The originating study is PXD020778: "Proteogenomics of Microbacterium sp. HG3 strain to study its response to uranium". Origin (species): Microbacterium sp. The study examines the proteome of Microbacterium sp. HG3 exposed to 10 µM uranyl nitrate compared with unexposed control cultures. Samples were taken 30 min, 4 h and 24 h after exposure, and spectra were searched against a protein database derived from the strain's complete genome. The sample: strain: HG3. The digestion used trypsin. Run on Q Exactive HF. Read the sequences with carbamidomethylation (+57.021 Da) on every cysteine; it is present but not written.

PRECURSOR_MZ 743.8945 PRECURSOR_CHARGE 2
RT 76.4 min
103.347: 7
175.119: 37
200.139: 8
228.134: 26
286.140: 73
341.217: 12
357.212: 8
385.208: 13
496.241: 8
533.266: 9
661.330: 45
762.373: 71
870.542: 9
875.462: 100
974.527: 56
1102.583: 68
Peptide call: GDLVQVITGATQER
ID confidence: confident
Could also be: none
PTMs: none; Chemical formula: C62H107N19O23; Theoretical neutral mass: 1485.7787 Da; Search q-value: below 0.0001; Measured neutral mass: 1485.774 Da; Residues the ladder does not order: G1-L3, G9-A10, T11-E13
Annotated peaks: 175.119: y1+ | 200.139: int VQ-CO | 228.134: int VQ | 286.140: b3+ | 341.217: int LVQ | 357.212: a4+ | 385.208: b4+ | 496.241: b5-NH3+ | 533.266: y4+ | 661.330: y6+ | 762.373: y7+ | 875.462: y8+ | 974.527: y9+ | 1102.583: y10+